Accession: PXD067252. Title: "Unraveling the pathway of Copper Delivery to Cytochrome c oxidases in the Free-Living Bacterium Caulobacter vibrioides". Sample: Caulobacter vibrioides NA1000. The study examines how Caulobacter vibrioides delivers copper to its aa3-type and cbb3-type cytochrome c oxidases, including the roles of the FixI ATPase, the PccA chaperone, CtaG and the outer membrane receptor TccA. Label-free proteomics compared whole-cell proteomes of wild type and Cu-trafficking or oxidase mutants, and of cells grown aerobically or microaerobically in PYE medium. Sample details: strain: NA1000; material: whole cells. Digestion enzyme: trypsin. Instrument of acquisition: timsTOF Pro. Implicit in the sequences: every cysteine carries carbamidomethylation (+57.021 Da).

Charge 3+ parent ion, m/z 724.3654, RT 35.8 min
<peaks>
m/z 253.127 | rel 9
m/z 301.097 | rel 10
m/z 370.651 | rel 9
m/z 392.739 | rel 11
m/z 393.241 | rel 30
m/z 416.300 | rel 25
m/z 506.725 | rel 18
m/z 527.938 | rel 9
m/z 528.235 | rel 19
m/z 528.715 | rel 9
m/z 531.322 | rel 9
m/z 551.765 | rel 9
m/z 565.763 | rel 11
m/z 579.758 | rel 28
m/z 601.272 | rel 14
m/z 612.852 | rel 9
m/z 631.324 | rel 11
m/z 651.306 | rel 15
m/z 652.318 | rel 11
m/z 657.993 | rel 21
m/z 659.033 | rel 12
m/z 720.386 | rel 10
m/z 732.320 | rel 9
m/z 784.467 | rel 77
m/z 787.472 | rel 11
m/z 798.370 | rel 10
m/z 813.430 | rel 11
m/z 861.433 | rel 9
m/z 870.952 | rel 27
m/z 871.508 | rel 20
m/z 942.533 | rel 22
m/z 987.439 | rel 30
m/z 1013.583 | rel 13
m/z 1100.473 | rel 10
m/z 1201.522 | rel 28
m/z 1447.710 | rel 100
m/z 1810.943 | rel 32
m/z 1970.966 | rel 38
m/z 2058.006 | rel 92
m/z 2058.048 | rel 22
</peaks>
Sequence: LSCANWAHAFAASPGVDKLR
Conf.: firm
Molecular formula: C96H147N29O27S
Calculated monoisotopic mass: 2170.0742 Da
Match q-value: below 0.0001
Protein: Phosphogluconate dehydratase (edd, A0A0H3CB86)
Residues: 42-61
Organism: Caulobacter vibrioides
Observed mass: 2170.074 Da
Residues whose order the peaks leave open: A4-N5, A7-F10, P14-V16, K18-R20
Matched peaks: 2058.01 = y19, 784.47 = y7, 1970.97 = y18, 1810.94 = y17, 579.76 = b10(2+), 416.30 = y3, 942.53 = y9, 871.51 = y8, 1013.58 = y10, 392.74 = y7(2+), 813.43 = y15(2+), 720.39 = y14(2+), 732.32 = b6, 861.43 = y16-18(2+), 531.32 = y4